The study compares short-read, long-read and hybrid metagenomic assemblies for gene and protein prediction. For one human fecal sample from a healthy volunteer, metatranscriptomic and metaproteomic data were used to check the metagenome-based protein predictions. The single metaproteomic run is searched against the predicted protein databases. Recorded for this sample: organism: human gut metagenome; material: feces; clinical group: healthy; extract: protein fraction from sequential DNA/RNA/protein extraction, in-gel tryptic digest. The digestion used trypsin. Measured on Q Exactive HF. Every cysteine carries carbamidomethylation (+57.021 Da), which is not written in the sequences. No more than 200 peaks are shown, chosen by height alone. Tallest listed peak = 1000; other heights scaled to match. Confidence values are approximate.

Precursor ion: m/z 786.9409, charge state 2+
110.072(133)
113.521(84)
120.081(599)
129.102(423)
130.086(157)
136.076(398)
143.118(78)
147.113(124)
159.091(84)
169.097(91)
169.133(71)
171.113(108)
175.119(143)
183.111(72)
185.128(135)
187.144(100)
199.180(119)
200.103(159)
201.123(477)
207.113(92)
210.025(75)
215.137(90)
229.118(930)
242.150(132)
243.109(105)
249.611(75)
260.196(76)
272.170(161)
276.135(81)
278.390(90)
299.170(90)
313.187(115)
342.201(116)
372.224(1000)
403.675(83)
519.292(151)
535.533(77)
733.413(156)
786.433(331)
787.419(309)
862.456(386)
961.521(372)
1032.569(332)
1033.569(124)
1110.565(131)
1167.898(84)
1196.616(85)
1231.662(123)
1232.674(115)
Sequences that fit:
1. VEIAQAVETLFPGAK, high
Elemental formula: C72H117N17O22
Error: +7.2 ppm
Matched intensity: 67%
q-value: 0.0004
Measured neutral mass: 1571.867 Da
Residues whose order the peaks leave open: V1-E2, A4-Q5, T9-L10, P12-A14
Interpreted peaks:
y1	147.113
y4	372.224
y5	519.292
y7	733.413
y8	862.456
y9	961.521
y10	1032.569
y12	1231.662
b2	229.118
b3	342.201
y1-18	129.102
y1-17	130.086
a2	201.123
internal AV-28	143.118
internal AV	171.113
internal IA	185.128
internal TL-28	187.144
internal AQ	200.103
internal TL	215.137
internal QAV	299.170
internal IAQ	313.187
Imm-F	120.081
y10 iso1	1033.569
y12 iso1	1232.674